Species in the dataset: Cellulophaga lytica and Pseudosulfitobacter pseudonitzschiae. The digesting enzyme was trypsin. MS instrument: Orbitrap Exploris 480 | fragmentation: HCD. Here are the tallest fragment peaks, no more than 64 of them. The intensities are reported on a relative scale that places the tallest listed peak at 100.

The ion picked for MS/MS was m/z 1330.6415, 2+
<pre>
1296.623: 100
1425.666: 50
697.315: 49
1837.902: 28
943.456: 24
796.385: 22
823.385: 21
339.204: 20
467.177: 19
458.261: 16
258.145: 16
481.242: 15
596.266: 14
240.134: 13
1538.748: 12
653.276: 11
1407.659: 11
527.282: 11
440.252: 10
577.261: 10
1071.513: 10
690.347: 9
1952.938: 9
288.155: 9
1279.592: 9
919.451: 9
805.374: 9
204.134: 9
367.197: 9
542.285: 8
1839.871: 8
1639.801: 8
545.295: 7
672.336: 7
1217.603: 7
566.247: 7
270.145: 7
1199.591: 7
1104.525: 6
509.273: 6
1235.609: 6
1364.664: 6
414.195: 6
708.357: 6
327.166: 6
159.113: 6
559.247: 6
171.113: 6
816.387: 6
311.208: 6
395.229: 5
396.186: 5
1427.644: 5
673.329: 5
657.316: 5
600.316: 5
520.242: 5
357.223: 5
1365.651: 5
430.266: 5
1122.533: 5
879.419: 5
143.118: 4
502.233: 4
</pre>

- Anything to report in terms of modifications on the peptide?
  No, nothing to report.

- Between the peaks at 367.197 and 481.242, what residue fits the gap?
  Measured gap 114.045 versus residue mass 114.043: a match to asparagine (N).

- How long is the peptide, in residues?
  The peptide is 24 residues long.

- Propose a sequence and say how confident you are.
  GISVTSYDPTTIEPQQFVTDNYGK
Estimated confidence: 99%

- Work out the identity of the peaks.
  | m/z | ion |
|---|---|
| 143.118 | a2 |
| 171.113 | b2 |
| 204.134 | y2 |
| 240.134 | b3-18 |
| 258.145 | b3 |
| 270.145 | SVT-18 internal |
| 288.155 | SVT internal |
| 339.204 | b4-18 |
| 367.197 | y3 |
| 430.266 | a5 |
| 440.252 | b5-18 |
| 458.261 | b5 |
| 467.177 | TSYD internal |
| 481.242 | y4 |
| 527.282 | b6-18 |
| 542.285 | PTTIE internal |
| 545.295 | b6 |
| 596.266 | y5 |
| 600.316 | PQQFV internal |
| 690.347 | b7-18 |
| 697.315 | y6 |
| 708.357 | b7 |
| 796.385 | y7 |
| 805.374 | b8-18 |
| 823.385 | b8 |
| 919.451 | y16^2 |
| 943.456 | y8 |
| 1071.513 | y9 |
| 1104.525 | b11-18 |
| 1122.533 | b11 |
| 1217.603 | b12-18 |
| 1235.609 | b12 |
| 1279.592 | y11-17 |
| 1296.623 | y11 |
| 1364.664 | b13 |
| 1407.659 | y12-18 |
| 1425.666 | y12 |
| 1538.748 | y13 |
| 1639.801 | y14 |
| 1837.902 | y16 |
| 1952.938 | y17 |

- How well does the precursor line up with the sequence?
  Calculated m/z 1330.6399 implies an error of +1.2 ppm.

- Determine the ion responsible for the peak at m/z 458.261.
  Identity of m/z 458.261: b5 - the first 5 residues (GISVT), charge 1+.